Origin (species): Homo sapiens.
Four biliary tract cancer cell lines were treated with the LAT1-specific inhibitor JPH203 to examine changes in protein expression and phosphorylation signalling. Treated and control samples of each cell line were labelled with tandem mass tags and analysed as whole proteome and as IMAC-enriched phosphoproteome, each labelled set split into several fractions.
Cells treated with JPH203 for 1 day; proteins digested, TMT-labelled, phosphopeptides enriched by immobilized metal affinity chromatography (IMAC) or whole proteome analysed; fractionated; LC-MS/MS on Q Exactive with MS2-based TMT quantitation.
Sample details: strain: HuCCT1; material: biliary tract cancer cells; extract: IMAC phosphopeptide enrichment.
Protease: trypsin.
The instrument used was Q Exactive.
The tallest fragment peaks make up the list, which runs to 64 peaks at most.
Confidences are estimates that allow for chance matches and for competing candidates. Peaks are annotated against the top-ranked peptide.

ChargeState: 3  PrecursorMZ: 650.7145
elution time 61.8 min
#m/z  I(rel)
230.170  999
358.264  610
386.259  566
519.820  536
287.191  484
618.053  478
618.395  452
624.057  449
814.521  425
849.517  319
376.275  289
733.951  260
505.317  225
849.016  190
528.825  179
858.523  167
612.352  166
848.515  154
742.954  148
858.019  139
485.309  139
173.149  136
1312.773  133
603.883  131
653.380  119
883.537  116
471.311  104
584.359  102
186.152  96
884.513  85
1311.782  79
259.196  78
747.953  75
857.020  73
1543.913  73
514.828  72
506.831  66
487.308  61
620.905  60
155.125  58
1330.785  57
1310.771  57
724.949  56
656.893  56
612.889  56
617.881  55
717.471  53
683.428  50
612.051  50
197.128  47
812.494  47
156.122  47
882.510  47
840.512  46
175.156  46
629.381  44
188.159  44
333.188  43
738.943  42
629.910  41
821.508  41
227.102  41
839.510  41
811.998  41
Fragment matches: 197.128: int(VP), 227.102: int(PE), 230.170: cleaved tag, 259.196: a1, 287.191: b1, 358.264: a2, 376.275: y1, 386.259: b2, 485.309: b5 2+, 487.308: y2-H2O, 505.317: y2, 519.820: b6-H3PO4 2+, 584.359: a4, 612.352: b4, 617.881: b8-H3PO4 2+, 618.053: precursor-H3PO4 3+, 618.395: y3, 620.905: y7-H3PO4 2+, 683.428: int(VPEK[TMT6plex]), 717.471: y4, 733.951: y9-H3PO4 2+, 738.943: b10-H3PO4 2+, 814.521: y5, 883.537: y6-H3PO4
Best candidate: [TMT6plex]-GVPEK[TMT6plex]S[Phospho]PVLEK[TMT6plex]
Reliability: 99%
Alternative assignments: none found
Mods: a TMT 6/10/11-plex tag on the N-terminus, a TMT 6/10/11-plex tag on K5, phosphorylation on S6 and a TMT 6/10/11-plex tag on K11; Molecular formula: C77[13C]12H152N16[15N]3O26P; Calculated monoisotopic mass: 1949.1207 Da; Mass error: +0.5 ppm; Share of listed intensity explained: 62%; Backbone bonds with an ion: 9 of 10; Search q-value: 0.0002; From protein: Ladinin-1 (LAD1, O00515); Organism: Homo sapiens; Residues the ladder does not order: P3-E4